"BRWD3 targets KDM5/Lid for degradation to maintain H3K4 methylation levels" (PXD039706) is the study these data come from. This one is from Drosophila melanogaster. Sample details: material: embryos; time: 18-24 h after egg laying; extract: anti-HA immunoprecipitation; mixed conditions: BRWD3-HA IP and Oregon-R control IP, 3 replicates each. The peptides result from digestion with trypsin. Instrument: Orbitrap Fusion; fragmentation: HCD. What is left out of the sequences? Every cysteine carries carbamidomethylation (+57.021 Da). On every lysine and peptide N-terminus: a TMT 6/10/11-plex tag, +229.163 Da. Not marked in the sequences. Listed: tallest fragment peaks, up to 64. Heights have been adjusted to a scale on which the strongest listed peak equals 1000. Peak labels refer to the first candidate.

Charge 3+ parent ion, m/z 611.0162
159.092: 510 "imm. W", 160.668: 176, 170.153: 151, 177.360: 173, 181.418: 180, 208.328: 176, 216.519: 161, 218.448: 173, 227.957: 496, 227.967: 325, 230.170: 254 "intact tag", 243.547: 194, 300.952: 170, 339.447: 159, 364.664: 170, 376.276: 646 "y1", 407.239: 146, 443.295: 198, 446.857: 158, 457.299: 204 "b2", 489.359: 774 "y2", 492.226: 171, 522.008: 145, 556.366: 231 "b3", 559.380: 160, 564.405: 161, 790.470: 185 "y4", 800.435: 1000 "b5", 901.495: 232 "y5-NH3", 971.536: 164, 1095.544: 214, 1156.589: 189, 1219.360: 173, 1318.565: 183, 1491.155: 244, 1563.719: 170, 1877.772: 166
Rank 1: INVEDIQDWLK [0.99]
Modifications: only the fixed ones; Molecular formula: C78[13C]8H137N17[15N]2O24; Error: -1.4 ppm; Intensity explained: 43%; Cleavages seen: 6 of 10; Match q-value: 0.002; Species: Drosophila melanogaster; Observed mass: 1830.027 Da; Stretches of unproven order: I1-N2, E4-D5, I6-Q7, D8-W9